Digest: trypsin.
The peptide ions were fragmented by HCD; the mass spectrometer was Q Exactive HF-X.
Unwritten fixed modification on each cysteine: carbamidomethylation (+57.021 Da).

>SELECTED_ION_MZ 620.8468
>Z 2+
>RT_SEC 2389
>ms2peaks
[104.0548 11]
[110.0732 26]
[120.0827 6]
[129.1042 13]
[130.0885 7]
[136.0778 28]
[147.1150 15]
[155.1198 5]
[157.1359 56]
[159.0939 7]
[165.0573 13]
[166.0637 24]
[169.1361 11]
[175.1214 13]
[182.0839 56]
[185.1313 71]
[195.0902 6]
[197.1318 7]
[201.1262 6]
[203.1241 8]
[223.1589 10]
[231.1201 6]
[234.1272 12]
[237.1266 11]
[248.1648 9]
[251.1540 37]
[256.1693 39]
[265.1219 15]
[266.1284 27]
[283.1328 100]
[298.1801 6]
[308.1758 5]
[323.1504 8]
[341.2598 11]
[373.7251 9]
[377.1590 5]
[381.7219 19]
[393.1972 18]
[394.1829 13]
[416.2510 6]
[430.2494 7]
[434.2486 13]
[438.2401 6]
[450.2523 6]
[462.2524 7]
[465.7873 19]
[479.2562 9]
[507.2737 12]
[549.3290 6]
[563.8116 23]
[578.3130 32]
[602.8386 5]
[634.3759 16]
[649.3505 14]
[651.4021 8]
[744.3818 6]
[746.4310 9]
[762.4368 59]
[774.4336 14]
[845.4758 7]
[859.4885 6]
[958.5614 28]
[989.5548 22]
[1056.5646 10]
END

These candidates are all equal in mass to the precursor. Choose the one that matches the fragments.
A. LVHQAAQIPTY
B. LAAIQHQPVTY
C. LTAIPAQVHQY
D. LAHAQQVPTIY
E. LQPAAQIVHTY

The answer is B. Matched b and y ions stand at 3 for A, 13 for B, 1 for C, 5 for D and 3 for E.

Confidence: 99%
Matched peaks: y1 = 182.0839; y2 = 283.1328; y4 = 479.2562; y6 = 744.3818; y9 = 1056.5646; b2 = 185.1313; b3 = 256.1693; b6 = 634.3759; b7 = 762.4368; b7^2+ = 381.7219; b8 = 859.4885; b8^2+ = 430.2494; b9 = 958.5614; y2-H2O = 265.1219; a2 = 157.1359; int PV-CO = 169.1361; int PV = 197.1318; int VT = 201.1262; int QH = 266.1284; int PVT = 298.1801; int AIQH = 450.2523; int HQPV = 462.2524; int IQHQ = 507.2737; imm. H = 110.0732; imm. Y = 136.0778